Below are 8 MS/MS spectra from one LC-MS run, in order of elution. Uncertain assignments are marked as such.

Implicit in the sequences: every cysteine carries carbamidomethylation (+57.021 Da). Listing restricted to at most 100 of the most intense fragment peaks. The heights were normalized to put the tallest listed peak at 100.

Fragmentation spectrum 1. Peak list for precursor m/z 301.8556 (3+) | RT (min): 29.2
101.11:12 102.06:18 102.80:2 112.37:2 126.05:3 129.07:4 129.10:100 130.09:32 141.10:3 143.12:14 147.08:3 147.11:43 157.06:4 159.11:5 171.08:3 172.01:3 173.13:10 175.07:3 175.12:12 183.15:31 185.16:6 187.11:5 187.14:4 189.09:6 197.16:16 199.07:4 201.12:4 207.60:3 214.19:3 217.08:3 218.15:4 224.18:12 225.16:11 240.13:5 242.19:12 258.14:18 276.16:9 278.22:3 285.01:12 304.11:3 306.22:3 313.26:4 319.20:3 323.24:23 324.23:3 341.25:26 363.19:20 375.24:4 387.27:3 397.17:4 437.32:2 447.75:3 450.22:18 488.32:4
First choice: KLVLSSEK, probability 0.99
Mods: none
Assignments: 147.11 y1 | 276.16 y2 | 363.19 y3 | 450.22 y4 | 242.19 b2 | 341.25 b3 | 129.10 y1-H2O | 130.09 y1-NH3 | 258.14 y2-H2O | 224.18 b2-H2O | 225.16 b2-NH3 | 323.24 b3-H2O | 324.23 b3-NH3 | 101.11 a1 | 214.19 a2 | 313.26 a3 | 147.08 int. SS-CO | 157.06 int. SS-H2O | 173.13 int. LS-CO | 175.07 int. SS | 189.09 int. SE-CO | 199.07 int. SE-H2O | 201.12 int. LS | 217.08 int. SE | 304.11 int. SSE | 102.06 Imm-E

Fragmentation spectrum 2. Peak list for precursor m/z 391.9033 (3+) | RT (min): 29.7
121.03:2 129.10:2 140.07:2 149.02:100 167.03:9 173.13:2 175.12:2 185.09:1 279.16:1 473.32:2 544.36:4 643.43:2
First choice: QTTTVVAGIKR, probability 0.90
Mods: none
Species: Homo sapiens
Assignments: 175.12 y1 | 473.32 y4 | 544.36 y5 | 643.43 y6

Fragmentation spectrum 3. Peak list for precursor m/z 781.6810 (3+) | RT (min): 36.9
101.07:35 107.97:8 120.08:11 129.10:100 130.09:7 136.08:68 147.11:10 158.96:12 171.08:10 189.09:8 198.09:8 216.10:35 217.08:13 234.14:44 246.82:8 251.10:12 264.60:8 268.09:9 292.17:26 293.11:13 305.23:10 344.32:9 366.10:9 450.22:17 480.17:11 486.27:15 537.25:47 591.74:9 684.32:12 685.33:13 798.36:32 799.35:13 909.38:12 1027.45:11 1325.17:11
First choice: YKVDYESQSTDTQNFSSESK, probability 0.90
Mods: none
Species: Homo sapiens
Assignments: 147.11 y1 | 234.14 y2 | 450.22 y4 | 537.25 y5 | 684.32 y6 | 292.17 b2 | 798.36 b6 | 129.10 y1-H2O | 130.09 y1-NH3 | 909.38 y8-NH3 | 171.08 int. ST-H2O | 189.09 int. ST | 198.09 int. SQ-H2O | 216.10 int. SQ | 217.08 int. ES | 293.11 int. YE | 101.07 Imm-Q | 120.08 Imm-F | 136.08 Imm-Y

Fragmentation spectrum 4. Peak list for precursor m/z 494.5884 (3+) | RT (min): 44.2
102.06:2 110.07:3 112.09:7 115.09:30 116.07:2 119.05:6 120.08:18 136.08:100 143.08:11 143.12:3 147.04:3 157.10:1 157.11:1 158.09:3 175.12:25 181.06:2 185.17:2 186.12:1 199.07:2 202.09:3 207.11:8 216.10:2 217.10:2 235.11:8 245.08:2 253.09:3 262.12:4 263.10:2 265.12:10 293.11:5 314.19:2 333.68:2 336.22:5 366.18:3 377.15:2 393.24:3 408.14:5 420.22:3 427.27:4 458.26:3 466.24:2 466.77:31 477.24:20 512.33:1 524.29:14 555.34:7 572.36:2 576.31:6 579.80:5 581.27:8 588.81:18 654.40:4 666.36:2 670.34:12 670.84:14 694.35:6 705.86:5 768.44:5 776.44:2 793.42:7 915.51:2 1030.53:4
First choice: AAYEDFNVQLRR, probability 0.99
Mods: none
Species: Homo sapiens
Assignments: 175.12 y1 | 572.36 y4 | 336.22 y5^2 | 393.24 y6^2 | 466.77 y7^2 | 524.29 y8^2 | 588.81 y9^2 | 670.34 y10^2 | 705.86 y11^2 | 143.08 b2 | 157.11 y1-H2O | 158.09 y1-NH3 | 314.19 y2-NH3 | 427.27 y3-NH3 | 555.34 y4-NH3 | 654.40 y5-NH3 | 768.44 y6-NH3 | 915.51 y7-NH3 | 458.26 y7-NH3^2 | 1030.53 y8-NH3 | 579.80 y9-H2O^2 | 115.09 a2 | 207.11 int. AY-CO | 235.11 int. AY | 245.08 int. ED | 262.12 int. FN | 263.10 int. DF | 265.12 int. YE-CO | 293.11 int. YE | 377.15 int. DFN | 408.14 int. YED | 102.06 Imm-E | 112.09 Imm-R-NH3 | 120.08 Imm-F | 136.08 Imm-Y | 670.84 y10^2 isotope
Looks chimeric with: SQIHDIVLVGGSTR (3+), giving 216.10 b2 | 420.22 y4 | 466.24 b4 | 477.24 y5 | 576.31 y6 | 581.27 b5 | 694.35 b6 | 793.42 b7

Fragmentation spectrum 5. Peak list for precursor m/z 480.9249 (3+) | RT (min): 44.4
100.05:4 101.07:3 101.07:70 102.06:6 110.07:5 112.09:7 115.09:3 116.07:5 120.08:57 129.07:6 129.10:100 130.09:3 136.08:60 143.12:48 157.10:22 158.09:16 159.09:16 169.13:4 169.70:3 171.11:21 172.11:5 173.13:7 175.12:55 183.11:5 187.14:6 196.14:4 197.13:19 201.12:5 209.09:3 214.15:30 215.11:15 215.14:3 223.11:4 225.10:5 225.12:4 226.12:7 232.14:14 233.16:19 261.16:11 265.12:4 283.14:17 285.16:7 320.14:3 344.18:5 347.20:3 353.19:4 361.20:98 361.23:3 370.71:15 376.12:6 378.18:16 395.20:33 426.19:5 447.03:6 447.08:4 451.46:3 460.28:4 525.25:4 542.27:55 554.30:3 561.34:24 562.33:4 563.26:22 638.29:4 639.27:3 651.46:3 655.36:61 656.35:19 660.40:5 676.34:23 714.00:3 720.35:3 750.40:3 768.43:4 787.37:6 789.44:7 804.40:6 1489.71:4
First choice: QNKTNSILFYGR, probability 0.99
Mods: none
Assignments: 175.12 y1 | 232.14 y2 | 395.20 y3 | 542.27 y4 | 655.36 y5 | 768.43 y6 | 158.09 y1-NH3 | 378.18 y3-NH3 | 525.25 y4-NH3 | 225.10 b2-H2O | 101.07 a1 | 215.11 a2 | 112.09 Imm-R-NH3 | 120.08 Imm-F | 136.08 Imm-Y
Looks chimeric with: GVQLSDWR (2+), giving 157.10 b2 | 285.16 b3 | 361.20 y2 | 563.26 y4 | 676.34 y5 | 804.40 y6

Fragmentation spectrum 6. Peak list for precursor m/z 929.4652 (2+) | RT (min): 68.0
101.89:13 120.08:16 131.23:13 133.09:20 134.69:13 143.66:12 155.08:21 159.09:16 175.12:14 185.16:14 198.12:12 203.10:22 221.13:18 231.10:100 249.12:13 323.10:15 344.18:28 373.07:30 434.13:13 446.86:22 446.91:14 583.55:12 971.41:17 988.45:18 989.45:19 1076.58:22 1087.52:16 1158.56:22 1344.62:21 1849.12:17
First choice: TELVAWAVSNWGPNSAR, probability 0.90
Mods: none
Species: Homo sapiens
Assignments: 175.12 y1 | 988.45 y9 | 1087.52 y10 | 1158.56 y11 | 1344.62 y12 | 231.10 b2 | 344.18 b3 | 203.10 a2 | 155.08 int. GP | 159.09 Imm-W | 989.45 y9 isotope

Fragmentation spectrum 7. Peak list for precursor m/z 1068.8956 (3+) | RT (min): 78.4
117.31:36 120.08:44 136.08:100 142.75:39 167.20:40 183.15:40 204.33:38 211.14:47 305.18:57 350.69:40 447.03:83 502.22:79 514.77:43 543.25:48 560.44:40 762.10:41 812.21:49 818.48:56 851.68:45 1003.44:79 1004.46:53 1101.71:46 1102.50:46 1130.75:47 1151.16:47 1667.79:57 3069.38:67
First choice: NPREDYLDVYVFGVGPLVNQVNINALASK, probability 0.60
Assignments: 305.18 y3 | 1003.44 b8 | 502.22 b8^2 | 1102.50 b9 | 1667.79 b14 | 120.08 Imm-F | 136.08 Imm-Y

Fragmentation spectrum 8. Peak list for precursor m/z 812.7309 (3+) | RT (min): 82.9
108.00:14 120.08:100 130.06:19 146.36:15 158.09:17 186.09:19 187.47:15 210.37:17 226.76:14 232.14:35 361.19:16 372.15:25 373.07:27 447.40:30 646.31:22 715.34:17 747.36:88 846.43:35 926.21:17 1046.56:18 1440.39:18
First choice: NAADMVLLDDNFASIVTGVEEGR, probability 0.90
Mods: none
Species: Homo sapiens
Assignments: 232.14 y2 | 361.19 y3 | 646.31 y6 | 747.36 y7 | 846.43 y8 | 186.09 b2 | 372.15 b4 | 715.34 b7 | 158.09 a2 | 120.08 Imm-F

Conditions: Source organism: Homo sapiens. Experimental condition: material: well-differentiated pediatric bronchial epithelial cell culture secretome; time: 96 hours post-infection. Digestion was done with trypsin. The fragmentation method was HCD, and the measurements were made on Q Exactive.